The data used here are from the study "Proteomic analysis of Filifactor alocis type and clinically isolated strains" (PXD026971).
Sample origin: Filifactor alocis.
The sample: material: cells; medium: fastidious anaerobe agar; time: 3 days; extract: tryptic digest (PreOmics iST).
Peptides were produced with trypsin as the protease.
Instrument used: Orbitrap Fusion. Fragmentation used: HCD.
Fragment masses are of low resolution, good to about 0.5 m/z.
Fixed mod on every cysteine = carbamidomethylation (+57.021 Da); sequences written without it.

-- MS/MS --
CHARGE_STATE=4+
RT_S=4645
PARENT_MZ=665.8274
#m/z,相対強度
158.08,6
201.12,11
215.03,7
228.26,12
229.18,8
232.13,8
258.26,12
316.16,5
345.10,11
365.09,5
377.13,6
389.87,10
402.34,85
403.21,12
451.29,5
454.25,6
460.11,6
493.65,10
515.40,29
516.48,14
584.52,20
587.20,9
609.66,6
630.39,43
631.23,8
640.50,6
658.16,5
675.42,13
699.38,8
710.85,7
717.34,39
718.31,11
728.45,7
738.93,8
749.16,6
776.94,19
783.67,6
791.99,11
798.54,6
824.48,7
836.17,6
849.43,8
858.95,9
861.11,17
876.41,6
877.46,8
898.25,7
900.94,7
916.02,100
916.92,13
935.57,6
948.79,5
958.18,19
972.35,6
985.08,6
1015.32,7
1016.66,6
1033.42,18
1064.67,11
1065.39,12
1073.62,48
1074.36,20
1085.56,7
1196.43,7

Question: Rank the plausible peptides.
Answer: VKFDNAADGDYKVEYDLSDIGLGR
Confidence: 0.99

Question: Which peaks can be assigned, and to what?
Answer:
mz,ion
158.08,y(1)-17
228.26,b(2)
232.13,y(2)
258.26,y(5)^2
345.10,y(3)
402.34,y(4)
403.21,y(4)+i
515.40,y(5)
587.20,b(5)-17
630.39,y(6)
631.23,y(6)+i
675.42,b(6)
699.38,y(7)-18
717.34,y(7)
718.31,y(7)+i
728.45,b(7)-18
776.94,b(14)^2
916.02,b(16)^2
958.18,y(17)^2
1033.42,b(10)
1064.67,b(19)-18^2
1073.62,b(19)^2
1196.43,b(11)

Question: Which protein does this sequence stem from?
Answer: Copper amine oxidase domain protein (HMPREF0389_01225, D6GSY8), residues 127 to 150.

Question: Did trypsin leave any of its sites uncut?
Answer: Missed cleavages: 2; C-terminal to K2 and K12.